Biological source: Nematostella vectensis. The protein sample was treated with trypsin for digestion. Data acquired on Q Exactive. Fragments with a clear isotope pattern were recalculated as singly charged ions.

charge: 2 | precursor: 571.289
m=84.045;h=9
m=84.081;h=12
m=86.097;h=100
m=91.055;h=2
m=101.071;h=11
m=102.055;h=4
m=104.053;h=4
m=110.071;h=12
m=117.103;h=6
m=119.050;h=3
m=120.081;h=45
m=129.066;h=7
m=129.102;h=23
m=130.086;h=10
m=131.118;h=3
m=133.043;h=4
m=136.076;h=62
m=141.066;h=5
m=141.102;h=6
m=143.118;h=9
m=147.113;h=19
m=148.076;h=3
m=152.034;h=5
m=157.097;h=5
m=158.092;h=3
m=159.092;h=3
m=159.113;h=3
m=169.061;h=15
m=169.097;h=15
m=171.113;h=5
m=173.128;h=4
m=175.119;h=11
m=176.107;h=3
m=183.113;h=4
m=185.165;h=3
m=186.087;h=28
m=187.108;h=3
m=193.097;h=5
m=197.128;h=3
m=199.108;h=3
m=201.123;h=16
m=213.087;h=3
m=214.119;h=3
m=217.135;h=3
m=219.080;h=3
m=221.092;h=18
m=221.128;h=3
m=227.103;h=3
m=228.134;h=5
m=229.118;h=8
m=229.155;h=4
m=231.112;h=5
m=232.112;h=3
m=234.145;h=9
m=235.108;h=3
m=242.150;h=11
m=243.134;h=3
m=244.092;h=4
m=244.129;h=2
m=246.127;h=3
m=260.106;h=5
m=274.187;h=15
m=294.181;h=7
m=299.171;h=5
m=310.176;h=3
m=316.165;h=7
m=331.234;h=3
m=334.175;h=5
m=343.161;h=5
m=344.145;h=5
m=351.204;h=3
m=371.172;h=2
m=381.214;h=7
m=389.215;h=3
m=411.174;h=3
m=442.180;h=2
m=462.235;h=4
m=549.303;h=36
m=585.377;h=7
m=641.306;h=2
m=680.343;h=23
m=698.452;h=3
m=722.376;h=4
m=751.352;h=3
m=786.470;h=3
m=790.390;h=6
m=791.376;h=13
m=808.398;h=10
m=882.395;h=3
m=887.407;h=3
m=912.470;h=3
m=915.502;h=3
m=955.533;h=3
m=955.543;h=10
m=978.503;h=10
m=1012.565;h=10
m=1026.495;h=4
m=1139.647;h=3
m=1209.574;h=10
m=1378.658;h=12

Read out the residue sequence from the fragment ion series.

Converting the precursor at m/z 571.289 (2+) to neutral mass gives 1140.563 Da.

y ions in order from the C-terminus, measured from water plus a proton (19.018):
y1 147.113: +128.095 = K
y2 234.145: +87.032 = S
y3 381.214: +147.069 = F
y5 549.303: +168.089 = a gap that could be A + P
y6 680.343: +131.040 = M
y7 808.398: +128.055 = Q
y9 978.503: +170.105 = a gap that could be A + V, or G + L/I
Final y -> MH+: 163.07 = Y

The b-ion series, read from the N-terminus, with a start of 1.007 (one proton):
b2 221.092: +220.085 = a gap that could be G + Y
b3 334.175: +113.083 = L/I
b4 462.235: +128.060 = Q

Given the precursor mass, the b ion at 221.092 and the y ion at 978.503 break bonds that are 57.02 apart: G

Sequence with mass gaps: YGLQM<168.089>FSK. Each L may be isoleucine.

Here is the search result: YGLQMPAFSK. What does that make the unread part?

168.089 Da is PA, whose residues add up to 168.090.
Whole peptide: calculated 1140.564 Da, measured 1140.563.

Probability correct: 99%
Peak identities: 147.113 y1 +K, 234.145 y2 +S, 381.214 y3 +F, 549.303 y5 +PA, 680.343 y6 +M, 808.398 y7 +Q, 978.503 y9 +GL, 221.092 b2 +YG, 334.175 b3 +L, 462.235 b4 +Q, 129.102 y1-H2O, 130.086 y1-NH3, 790.390 y7-H2O, 791.376 y7-NH3, 316.165 b3-H2O, 193.097 a2, 141.102 int. PA-CO, 143.118 int. GL-CO, 169.097 int. PA, 171.113 int. GL, 232.112 int. QM-CO, 235.108 int. FS, 242.150 int. LQ, 260.106 int. QM, 299.171 int. GLQ, 84.045 immonium Q-NH3, 84.081 immonium K-NH3, 86.097 immonium L/I, 101.071 immonium Q, 104.053 immonium M, 120.081 immonium F, 136.076 immonium Y